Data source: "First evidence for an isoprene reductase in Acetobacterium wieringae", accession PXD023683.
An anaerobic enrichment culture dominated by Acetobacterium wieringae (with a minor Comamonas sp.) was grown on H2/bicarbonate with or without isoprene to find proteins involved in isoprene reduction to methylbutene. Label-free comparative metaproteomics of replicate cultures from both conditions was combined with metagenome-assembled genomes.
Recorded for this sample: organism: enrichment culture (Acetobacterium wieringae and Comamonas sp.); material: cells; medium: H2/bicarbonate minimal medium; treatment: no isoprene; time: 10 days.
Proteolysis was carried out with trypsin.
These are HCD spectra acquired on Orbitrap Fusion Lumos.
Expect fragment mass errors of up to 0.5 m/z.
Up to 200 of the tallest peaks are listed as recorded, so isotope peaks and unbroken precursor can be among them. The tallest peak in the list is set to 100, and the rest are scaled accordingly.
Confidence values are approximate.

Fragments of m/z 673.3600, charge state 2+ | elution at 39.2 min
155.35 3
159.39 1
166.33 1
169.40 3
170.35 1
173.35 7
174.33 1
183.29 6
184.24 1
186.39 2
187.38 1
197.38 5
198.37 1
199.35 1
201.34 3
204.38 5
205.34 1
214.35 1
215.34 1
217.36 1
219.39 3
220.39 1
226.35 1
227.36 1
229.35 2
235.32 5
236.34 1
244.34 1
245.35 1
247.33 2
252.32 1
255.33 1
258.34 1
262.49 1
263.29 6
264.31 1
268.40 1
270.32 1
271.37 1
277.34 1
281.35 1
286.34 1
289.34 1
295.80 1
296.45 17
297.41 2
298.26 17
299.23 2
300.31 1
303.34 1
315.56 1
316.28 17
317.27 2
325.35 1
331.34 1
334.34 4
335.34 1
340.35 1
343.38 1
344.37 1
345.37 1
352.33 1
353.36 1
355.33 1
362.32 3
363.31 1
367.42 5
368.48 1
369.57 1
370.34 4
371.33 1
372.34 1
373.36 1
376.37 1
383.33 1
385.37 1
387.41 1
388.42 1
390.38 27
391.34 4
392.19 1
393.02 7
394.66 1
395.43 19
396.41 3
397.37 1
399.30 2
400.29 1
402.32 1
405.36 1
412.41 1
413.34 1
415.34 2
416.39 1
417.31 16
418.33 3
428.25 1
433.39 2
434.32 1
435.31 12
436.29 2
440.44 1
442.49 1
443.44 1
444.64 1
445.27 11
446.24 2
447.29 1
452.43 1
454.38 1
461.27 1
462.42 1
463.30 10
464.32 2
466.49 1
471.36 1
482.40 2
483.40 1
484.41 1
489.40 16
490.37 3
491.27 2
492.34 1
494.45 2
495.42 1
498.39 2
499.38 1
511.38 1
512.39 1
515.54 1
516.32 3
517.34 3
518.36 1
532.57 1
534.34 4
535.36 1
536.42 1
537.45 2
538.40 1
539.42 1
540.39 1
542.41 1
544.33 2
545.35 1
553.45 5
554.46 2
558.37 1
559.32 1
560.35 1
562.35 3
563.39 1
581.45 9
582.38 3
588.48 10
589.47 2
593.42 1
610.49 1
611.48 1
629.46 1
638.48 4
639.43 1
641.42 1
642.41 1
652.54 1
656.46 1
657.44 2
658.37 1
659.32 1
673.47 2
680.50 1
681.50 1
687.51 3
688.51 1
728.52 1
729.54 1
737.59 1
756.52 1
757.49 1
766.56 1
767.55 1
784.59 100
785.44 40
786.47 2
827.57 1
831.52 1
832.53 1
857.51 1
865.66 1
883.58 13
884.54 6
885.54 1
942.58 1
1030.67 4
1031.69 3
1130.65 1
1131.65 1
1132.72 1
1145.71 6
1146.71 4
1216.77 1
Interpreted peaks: 204.38 y2+ +GK, 390.38 y3+ +W, 489.40 y4+ +V, 588.48 y5+ +V, 687.51 y6+ +V, 784.59 y7+ +P, 393.02 y7++, 883.58 y8+ +V, 1030.67 y9+ +F, 1145.71 y10+ +D, 201.34 b2+ +EA, 316.28 b3+ +D, 463.30 b4+ +F, 562.35 b5+ +V, 183.29 b2-H2O+, 298.26 b3-H2O+, 445.27 b4-H2O+, 173.35 a2+, 435.31 a4+, 534.34 a5+, 391.34 y3+ iso1, 464.32 b4+ iso1, 490.37 y4+ iso1, 563.39 b5+ iso1, 589.47 y5+ iso1, 688.51 y6+ iso1, 785.44 y7+ iso1, 884.54 y8+ iso1, 1031.69 y9+ iso1, 1146.71 y10+ iso1
Best candidate: EADFVPVVVWGK
How sure: 0.99
Modifications: none; Chemical formula: C65H96N14O17; Theoretical neutral mass: 1344.7078 Da; Mass error: -1.7 ppm; Cleavages seen: 9 of 11; Order not shown by the fragments: E1-A2, G11-K12